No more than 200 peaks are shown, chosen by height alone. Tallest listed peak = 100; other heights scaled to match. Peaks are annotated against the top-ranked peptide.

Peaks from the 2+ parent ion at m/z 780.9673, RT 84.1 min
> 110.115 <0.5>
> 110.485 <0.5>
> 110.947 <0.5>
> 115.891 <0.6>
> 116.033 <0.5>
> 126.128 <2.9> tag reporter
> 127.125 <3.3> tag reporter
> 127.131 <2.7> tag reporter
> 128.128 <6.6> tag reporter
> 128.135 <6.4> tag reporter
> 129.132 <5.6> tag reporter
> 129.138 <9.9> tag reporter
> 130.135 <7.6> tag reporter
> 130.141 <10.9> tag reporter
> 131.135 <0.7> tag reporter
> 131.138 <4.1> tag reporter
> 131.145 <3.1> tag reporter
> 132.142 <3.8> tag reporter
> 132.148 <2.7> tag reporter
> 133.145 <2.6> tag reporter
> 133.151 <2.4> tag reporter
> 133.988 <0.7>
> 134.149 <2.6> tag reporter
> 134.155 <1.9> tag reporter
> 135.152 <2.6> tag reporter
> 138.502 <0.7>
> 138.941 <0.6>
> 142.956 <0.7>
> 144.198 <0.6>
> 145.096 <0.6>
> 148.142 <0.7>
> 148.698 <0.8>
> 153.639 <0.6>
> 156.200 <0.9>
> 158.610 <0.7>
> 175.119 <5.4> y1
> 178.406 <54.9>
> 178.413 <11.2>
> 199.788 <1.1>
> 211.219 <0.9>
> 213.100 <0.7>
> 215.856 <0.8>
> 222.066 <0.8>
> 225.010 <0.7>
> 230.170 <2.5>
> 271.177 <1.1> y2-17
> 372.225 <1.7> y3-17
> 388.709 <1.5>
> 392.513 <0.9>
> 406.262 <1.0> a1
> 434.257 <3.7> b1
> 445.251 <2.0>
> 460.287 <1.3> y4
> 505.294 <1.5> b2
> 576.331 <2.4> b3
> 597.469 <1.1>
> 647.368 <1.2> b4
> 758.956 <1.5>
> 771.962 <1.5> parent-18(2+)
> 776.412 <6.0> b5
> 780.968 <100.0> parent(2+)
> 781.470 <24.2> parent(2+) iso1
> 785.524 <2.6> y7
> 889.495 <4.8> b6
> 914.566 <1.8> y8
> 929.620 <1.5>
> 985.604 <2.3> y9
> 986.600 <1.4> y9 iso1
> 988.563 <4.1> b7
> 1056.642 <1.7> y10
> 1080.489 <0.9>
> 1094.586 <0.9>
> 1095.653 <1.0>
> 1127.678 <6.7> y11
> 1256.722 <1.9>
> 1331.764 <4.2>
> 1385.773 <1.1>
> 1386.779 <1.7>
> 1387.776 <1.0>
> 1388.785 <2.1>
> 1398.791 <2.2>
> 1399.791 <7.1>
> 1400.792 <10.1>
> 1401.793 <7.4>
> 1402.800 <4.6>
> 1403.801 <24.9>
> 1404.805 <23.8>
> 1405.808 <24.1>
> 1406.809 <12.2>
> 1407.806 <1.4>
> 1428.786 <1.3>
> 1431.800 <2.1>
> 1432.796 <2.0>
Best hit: (tmtpro)-EAAAEIVLATLR - 99%
Modifications: a TMTpro tag on the N-terminus | Mass error: -0.4 ppm | Cleavages seen: 9 of 11 | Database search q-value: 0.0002 | Source protein: ADP-ribose glycohydrolase MACROD1 (MACROD1, Q9BQ69) | Protein's organism: Homo sapiens | Peptide ends: one end was not made by the enzyme | Order taken from the database: A9-L11

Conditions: Sample: Homo sapiens. Recorded for this sample: strain: HCT116; material: cell lysate; extract: soluble fraction after 48-58 °C heat gradient; multiplexed treatments: water control, O-acetyl-ADP-ribose, ADP-ribose, nicotinamide, NAD, AMP (1 mM each). The proteins had been digested by trypsin. Precursors were fragmented using HCD; instrument: Orbitrap Fusion Lumos.